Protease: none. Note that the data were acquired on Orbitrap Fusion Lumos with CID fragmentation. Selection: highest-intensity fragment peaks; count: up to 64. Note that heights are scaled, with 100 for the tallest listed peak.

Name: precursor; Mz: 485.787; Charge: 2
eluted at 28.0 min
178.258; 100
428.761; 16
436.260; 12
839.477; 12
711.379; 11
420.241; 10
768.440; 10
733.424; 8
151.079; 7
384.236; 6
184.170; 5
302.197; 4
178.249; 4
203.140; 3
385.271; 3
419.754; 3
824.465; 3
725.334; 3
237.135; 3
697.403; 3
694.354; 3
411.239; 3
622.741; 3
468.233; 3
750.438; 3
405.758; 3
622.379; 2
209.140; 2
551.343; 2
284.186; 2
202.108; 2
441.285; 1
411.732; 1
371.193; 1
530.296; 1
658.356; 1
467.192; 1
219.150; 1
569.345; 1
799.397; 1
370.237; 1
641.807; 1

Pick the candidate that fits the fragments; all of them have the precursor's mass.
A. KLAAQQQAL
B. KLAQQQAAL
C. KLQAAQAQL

Choice B, KLAQQQAAL.

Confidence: very strong
Interpreted peaks: 203.140 (y2); 411.239 (b8-H2O++); 411.732 (b8-NH3++); 420.241 (b8++); 441.285 (b4); 530.296 (y5); 569.345 (b5); 658.356 (y6); 697.403 (b6); 768.440 (b7); 839.477 (b8)